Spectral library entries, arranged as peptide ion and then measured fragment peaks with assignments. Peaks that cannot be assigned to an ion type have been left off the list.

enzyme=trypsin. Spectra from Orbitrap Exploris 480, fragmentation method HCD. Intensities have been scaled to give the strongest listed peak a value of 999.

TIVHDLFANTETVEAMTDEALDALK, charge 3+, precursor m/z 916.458
129.104 261 y1-H2O
147.114 237 y1
173.131 229 internal-TV-CO
201.089 508 internal-EA
201.124 175 internal-TV
215.141 177 b2
330.169 201 internal-ETV
331.237 196 y3
446.265 322 y4
547.785 217 b10-H2O 2+
548.287 238 b5-H2O
556.793 283 b10 2+
557.296 302 b10 2+ M+1
559.345 242 y5
566.293 210 b5
612.812 304 b11-NH3 2+
662.837 315 b12-H2O 2+
663.328 566 b12-NH3 2+
679.378 325 b6
712.365 165 b13-H2O 2+
712.869 201 b13-NH3 2+
759.426 193 y7
777.380 266 b14-NH3 2+
826.449 336 b7
874.456 597 y8
897.488 398 b8
975.506 999 y9
1011.527 355 b9
1012.531 435 b9 M+1
1106.559 705 y10
1112.581 193 b10
1177.587 487 y11
1178.596 590 y11 M+1
1241.622 197 b11
1306.633 494 y12
1307.631 494 y12 M+1
1324.660 288 b12-H2O
1325.642 172 b12-NH3
Match confidence: very strong, 99%

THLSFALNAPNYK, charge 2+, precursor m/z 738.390
110.072 72 imm. H
120.082 20 imm. F
129.103 106 y1-H2O
130.087 25 y1-NH3
136.076 57 imm. Y
147.114 63 y1
211.120 93 a2
212.104 56 internal-PN
221.105 33 b2-H2O
223.157 26 internal-HL-CO
239.115 999 b2
251.153 61 internal-HL
310.178 69 y2
334.189 45 b3-H2O
352.200 437 b3
375.169 54 internal-PNY
407.195 18 y3-NH3
421.223 47 b4-H2O
424.225 41 y3
439.232 76 b4
504.248 82 y4-NH3
521.275 540 y4
558.311 21 a5
568.292 57 b5-H2O
586.304 47 b5
592.311 168 y5
639.328 32 b6-H2O
657.341 90 b6
678.863 24 y12-H2O 2+
679.357 27 y12-NH3 2+
687.865 113 y12 2+
689.335 31 y6-NH3
706.354 134 y6
729.385 45 precursor-H2O 2+
770.426 48 b7
819.439 139 y7
884.462 53 b8
890.479 167 y8
937.494 26 b9-H2O
955.505 123 b9
1037.546 162 y9
1124.580 510 y10
1166.598 23 b11
1237.666 460 y11
Match confidence: very strong, 99%

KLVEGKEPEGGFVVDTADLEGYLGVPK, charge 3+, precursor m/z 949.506
129.103 552 y1-H2O
147.113 103 y1
227.104 129 internal-EP
242.189 145 b2
244.167 999 y2
341.259 123 b3
400.257 182 y4
401.206 157 internal-TADL
470.299 199 b4
513.346 120 y5
587.283 128 internal-PEGGFV
622.837 182 y12-H2O 2+
627.333 92 b12-H2O 2+
636.338 624 b12 2+
655.425 88 b6
676.862 115 b13-H2O 2+
685.872 855 b13 2+
733.429 405 y7
735.406 250 b14 2+
766.458 111 b7-H2O
784.451 219 b7
792.925 394 b15 2+
834.437 89 b16-H2O 2+
834.941 142 b16-NH3 2+
843.441 107 b16 2+
844.453 146 y8-H2O
862.474 390 y8
936.476 248 b18 2+
943.820 94 precursor-NH3 3+
975.552 202 y9
993.524 88 b9-NH3
1010.566 167 b9
1090.586 463 y10
1124.601 100 b11
1161.616 379 y11
1167.592 92 b22 2+
1215.121 90 b23-H2O 2+
1224.152 128 b23 2+
1262.664 338 y12
1271.676 132 b12
1360.663 99 y13-NH3
1370.744 137 b13
1377.700 539 y13
1469.825 100 b14
1476.766 347 y14
Match confidence: very strong, 99%